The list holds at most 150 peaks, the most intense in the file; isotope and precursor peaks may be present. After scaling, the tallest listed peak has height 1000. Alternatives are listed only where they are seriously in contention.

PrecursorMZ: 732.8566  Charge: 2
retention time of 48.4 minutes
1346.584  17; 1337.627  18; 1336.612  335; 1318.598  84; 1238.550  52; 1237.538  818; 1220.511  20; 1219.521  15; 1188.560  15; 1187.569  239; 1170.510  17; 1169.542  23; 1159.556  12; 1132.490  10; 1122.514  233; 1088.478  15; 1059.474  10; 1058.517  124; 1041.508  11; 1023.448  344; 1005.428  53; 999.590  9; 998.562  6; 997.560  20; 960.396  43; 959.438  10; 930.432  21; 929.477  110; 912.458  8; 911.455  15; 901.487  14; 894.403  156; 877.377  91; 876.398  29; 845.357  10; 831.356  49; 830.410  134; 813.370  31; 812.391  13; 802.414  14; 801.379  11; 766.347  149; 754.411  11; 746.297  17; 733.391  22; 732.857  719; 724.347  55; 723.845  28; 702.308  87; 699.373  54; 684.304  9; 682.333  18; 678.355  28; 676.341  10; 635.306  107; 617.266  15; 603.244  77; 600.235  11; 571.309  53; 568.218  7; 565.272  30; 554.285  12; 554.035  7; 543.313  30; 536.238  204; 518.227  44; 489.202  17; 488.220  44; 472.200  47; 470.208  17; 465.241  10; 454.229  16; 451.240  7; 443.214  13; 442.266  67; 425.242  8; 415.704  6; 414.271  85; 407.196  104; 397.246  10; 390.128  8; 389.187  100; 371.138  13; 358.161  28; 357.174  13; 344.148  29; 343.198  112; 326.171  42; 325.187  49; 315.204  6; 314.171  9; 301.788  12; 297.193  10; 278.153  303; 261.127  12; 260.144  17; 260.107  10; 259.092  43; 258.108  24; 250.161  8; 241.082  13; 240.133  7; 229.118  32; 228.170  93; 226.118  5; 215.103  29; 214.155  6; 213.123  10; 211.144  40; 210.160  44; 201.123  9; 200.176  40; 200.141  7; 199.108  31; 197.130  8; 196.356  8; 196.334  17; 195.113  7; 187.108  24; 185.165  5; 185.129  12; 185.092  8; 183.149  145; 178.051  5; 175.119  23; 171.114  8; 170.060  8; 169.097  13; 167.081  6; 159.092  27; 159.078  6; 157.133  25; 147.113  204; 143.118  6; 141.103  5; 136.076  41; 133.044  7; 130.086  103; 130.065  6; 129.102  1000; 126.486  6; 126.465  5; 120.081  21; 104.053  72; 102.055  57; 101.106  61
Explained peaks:
ion	m/z
y1-H2O	129.10
y10	1237.54
parent²⁺	732.86
y8	1023.45
y11	1336.61
y2	278.15
b10	1187.57
y9	1122.51
y1	147.11
y4	536.24
y7	894.40
y6	766.35
b7	830.41
b9	1058.52
b3	343.20
b8	929.48
y5	635.31
y3	407.20
y1-NH3	130.09
y3-H2O	389.19
b2	228.17
y7-NH3	877.38
a4	414.27
b11	1318.60
Imm-M	104.05
b4	442.27
a1	101.11
Imm-E	102.06
parent-NH3²⁺	724.35
b6	699.37
y8-H2O	1005.43
b5	571.31
y10 isotope	1238.55
b3-H2O	325.19
int(DVEQ)	472.20
b2-H2O	210.16
y4-H2O	518.23
int(VEQM)	488.22
int(EE)	259.09
b3-NH3	326.17
a2	200.18
b2-NH3	211.14
int(VE)	229.12
a5	543.31
int(VD)	215.10
y7-H2O	876.40
parent-H2O²⁺	723.85
int(VEE)	358.16
int(VD-CO)	187.11
int(EQ)	258.11
b10-H2O	1169.54
y10-NH3	1220.51
y11 isotope	1337.63
y2-H2O	260.14
int(MVEE)	489.20
a7	802.41
int(VDVE)	443.21
int(VEQ)	357.17
int(EE-H2O)	241.08
b7-H2O	812.39
y2-NH3	261.13
b5-NH3	554.29
b8²⁺	465.24
int(QM)	260.11
int(VE-CO)	201.12
int(VDV)	314.17
b4-NH3	425.24
a3	315.20
b7²⁺	415.70
Plausible peptides:
1. KVDVEQMVEEMK | 99%
Elemental formula: C61H105N15O22S2
Precursor mass error: -0.9 ppm
Protein match: Uncharacterized protein (SMACR_04869, A0A8S9A0G9)
Neutral mass: 1463.699 Da
Order taken from the database: none

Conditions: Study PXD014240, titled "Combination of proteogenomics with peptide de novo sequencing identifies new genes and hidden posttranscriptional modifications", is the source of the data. Sample organism: Sordaria macrospora. Peptides were generated by digestion with trypsin.